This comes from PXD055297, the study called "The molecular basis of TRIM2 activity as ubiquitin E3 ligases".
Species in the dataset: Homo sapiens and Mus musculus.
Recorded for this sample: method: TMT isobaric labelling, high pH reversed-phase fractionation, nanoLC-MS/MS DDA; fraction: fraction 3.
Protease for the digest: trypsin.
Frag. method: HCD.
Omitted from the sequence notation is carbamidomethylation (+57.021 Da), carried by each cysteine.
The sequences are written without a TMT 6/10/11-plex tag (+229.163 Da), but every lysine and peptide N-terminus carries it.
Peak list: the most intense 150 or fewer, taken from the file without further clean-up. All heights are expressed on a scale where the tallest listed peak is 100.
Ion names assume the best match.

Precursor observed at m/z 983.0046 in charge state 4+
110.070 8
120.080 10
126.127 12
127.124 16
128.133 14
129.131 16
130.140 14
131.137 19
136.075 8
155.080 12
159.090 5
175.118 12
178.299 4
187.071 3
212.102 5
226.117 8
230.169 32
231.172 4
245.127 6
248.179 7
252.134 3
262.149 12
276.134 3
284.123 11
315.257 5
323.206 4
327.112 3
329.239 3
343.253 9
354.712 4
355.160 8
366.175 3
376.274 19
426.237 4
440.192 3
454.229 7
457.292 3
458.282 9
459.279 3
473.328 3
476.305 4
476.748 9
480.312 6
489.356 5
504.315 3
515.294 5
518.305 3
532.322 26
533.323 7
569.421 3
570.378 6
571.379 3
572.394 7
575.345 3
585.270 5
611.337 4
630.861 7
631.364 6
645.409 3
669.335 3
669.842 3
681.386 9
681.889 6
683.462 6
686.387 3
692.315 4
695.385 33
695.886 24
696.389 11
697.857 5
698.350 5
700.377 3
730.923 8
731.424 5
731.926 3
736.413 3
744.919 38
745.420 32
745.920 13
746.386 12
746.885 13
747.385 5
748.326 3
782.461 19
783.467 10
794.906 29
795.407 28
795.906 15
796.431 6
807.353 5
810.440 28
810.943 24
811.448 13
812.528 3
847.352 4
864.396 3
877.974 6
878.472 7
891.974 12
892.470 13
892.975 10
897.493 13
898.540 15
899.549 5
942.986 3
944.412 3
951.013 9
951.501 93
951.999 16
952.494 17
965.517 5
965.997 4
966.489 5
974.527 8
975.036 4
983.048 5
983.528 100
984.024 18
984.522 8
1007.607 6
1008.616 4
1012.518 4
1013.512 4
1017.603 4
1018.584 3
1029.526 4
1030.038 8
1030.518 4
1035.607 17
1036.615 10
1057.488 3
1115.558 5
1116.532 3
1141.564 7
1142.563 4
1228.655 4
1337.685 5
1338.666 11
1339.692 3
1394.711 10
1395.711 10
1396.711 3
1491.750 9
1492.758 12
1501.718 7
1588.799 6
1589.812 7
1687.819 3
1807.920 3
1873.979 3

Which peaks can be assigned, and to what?
110.070 immonium H, 120.080 immonium F, 126.127 reporter, 127.124 reporter, 128.133 reporter, 129.131 reporter, 130.140 reporter, 131.137 reporter, 136.075 immonium Y, 155.080 int. PG, 175.118 y1, 187.071 int. GE, 226.117 int. PQ, 230.169 tag ion, 231.172 tag ion isotope, 245.127 int. PF, 252.134 int. PPG, 276.134 int. FQ, 284.123 int. PGE, 315.257 a1, 323.206 y5^2, 343.253 b1, 355.160 int. PQE, 366.175 int. DHI, 454.229 int. PQEV, 457.292 b2, 515.294 y4-NH3, 518.305 b7^2, 532.322 y4, 533.323 y4 isotope, 570.378 b3, 571.379 b3 isotope, 585.270 int. PQEVM, 630.861 b9^2, 631.364 b9^2 isotope, 645.409 y5, 669.335 y11^2, 669.842 y11^2 isotope, 683.462 b4, 686.387 b10-H2O^2, 695.385 b10^2, 695.886 b10^2 isotope, 696.389 b10^2 2nd isotope, 697.857 y12^2, 736.413 b11-NH3^2, 744.919 b11^2, 745.420 b11^2 isotope, 745.920 b11^2 2nd isotope, 746.386 y13^2, 746.885 y13^2 isotope, 747.385 y13^2 2nd isotope, 748.326 int. PQEVMY, 782.461 y6, 783.467 y6 isotope, 794.906 y14^2, 795.407 y14^2 isotope, 795.906 y14^2 2nd isotope, 810.440 b12^2, 810.943 b12^2 isotope, 811.448 b12^2 2nd isotope, 891.974 b13^2, 892.470 b13^2 isotope, 892.975 b13^2 2nd isotope, 897.493 y7, 898.540 b6, 899.549 b6 isotope, 965.517 b14^2, 1012.518 y8, 1017.603 b7-H2O, 1018.584 b7-NH3, 1029.526 b15^2, 1035.607 b7, 1036.615 b7 isotope, 1141.564 y9, 1142.563 y9 isotope, 1337.685 y11, 1394.711 y12, 1395.711 y12 isotope, 1396.711 y12 2nd isotope, 1491.750 y13, 1492.758 y13 isotope, 1588.799 y14, 1589.812 y14 isotope

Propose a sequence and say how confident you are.
LNLLQSHPQEVMYFQPGEPPGPVEDDHIPFLR
Assignment confidence: confident, 99%

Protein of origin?
Glutaminyl-peptide cyclotransferase-like protein (Qpctl, Q8BH73, Mus musculus), residues 303 to 334.

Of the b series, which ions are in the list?
b1, b2, b3, b4, b6, b7, b9, b10, b11, b12, b13, b14 and b15.

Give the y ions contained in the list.
y1, y4, y5, y6, y7, y8, y9, y11, y12, y13 and y14.

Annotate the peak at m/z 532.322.
Ion: y4. m/z: 532.322. Corresponds to the last 4 residues (PFLR), charge 1+.